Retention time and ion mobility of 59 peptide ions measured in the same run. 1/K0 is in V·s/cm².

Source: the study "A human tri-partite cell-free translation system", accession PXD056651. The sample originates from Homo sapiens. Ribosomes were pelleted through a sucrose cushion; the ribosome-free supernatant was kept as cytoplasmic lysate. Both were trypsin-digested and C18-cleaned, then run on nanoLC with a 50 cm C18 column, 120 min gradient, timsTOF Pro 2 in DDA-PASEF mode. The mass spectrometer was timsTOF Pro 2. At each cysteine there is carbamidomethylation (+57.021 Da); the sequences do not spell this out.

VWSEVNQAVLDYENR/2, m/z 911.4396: 73.7 min, 1/K0 1.116
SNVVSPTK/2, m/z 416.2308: 12.6 min, 1/K0 0.746
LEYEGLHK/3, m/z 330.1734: 24.5 min, 1/K0 0.673
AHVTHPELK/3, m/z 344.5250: 10.5 min, 1/K0 0.714
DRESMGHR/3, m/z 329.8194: 5.1 min, 1/K0 0.641
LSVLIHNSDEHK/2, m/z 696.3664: 26.3 min, 1/K0 0.981
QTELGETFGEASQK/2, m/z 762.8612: 43.9 min, 1/K0 0.999
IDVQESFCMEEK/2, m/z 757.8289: 59.6 min, 1/K0 1.008
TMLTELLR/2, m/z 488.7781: 78.8 min, 1/K0 0.833
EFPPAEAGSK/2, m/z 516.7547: 28.5 min, 1/K0 0.822
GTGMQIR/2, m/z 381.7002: 18.4 min, 1/K0 0.701
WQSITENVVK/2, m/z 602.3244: 52.8 min, 1/K0 0.898
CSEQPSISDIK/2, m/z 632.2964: 38.2 min, 1/K0 0.928
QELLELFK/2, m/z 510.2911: 83.3 min, 1/K0 0.880
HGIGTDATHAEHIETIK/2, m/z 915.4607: 27.9 min, 1/K0 1.151
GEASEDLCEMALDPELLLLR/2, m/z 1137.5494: 104.8 min, 1/K0 1.253
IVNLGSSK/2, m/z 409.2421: 22.4 min, 1/K0 0.740
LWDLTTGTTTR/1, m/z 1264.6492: 62.7 min, 1/K0 1.548
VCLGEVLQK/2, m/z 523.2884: 55.6 min, 1/K0 0.860
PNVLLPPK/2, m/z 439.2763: 46.8 min, 1/K0 0.764
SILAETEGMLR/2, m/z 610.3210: 73.3 min, 1/K0 0.911
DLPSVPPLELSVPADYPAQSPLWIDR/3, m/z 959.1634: 104.9 min, 1/K0 1.013
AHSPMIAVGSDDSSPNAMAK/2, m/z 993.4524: 44.8 min, 1/K0 1.159
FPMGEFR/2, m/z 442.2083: 55.3 min, 1/K0 0.774
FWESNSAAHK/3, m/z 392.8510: 18.7 min, 1/K0 0.723
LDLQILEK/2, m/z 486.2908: 72.9 min, 1/K0 0.814
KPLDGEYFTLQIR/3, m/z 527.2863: 73.0 min, 1/K0 0.825
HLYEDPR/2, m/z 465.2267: 15.4 min, 1/K0 0.845
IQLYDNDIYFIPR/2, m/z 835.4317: 93.0 min, 1/K0 1.066
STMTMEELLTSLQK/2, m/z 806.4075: 98.1 min, 1/K0 1.048
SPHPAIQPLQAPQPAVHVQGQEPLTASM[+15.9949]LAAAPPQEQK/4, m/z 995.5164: 72.1 min, 1/K0 1.041
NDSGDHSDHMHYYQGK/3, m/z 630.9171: 10.8 min, 1/K0 0.861
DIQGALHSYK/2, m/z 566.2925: 35.8 min, 1/K0 0.924
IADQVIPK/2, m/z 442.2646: 36.9 min, 1/K0 0.774
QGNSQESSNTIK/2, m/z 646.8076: 9.3 min, 1/K0 0.931
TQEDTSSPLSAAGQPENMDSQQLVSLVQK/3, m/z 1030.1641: 85.8 min, 1/K0 1.049
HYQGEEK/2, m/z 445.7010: 1.9 min, 1/K0 0.792
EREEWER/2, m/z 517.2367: 13.5 min, 1/K0 0.827
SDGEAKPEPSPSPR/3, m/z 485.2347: 12.5 min, 1/K0 0.803
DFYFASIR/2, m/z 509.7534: 76.6 min, 1/K0 0.837
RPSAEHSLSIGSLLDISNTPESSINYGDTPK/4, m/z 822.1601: 85.1 min, 1/K0 1.050
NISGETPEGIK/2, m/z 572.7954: 30.4 min, 1/K0 0.859
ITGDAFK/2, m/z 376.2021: 22.3 min, 1/K0 0.690
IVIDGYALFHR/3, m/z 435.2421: 76.1 min, 1/K0 0.764
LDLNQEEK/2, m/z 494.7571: 24.5 min, 1/K0 0.830
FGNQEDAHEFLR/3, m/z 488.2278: 43.3 min, 1/K0 0.828
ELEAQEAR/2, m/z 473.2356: 13.7 min, 1/K0 0.822
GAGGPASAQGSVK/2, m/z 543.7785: 11.4 min, 1/K0 0.830
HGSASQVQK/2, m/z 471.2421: 2.0 min, 1/K0 0.773
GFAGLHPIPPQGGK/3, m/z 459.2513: 47.0 min, 1/K0 0.726
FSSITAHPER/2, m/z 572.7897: 21.6 min, 1/K0 0.896
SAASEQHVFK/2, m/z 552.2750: 14.7 min, 1/K0 0.874
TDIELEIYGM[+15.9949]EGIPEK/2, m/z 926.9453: 78.6 min, 1/K0 1.107
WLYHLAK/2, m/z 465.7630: 43.5 min, 1/K0 0.825
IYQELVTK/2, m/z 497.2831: 37.0 min, 1/K0 0.816
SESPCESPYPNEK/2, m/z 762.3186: 23.1 min, 1/K0 0.950
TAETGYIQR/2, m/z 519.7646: 21.2 min, 1/K0 0.844
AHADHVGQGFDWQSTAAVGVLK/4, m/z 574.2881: 68.7 min, 1/K0 0.887
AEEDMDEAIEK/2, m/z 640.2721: 31.0 min, 1/K0 0.918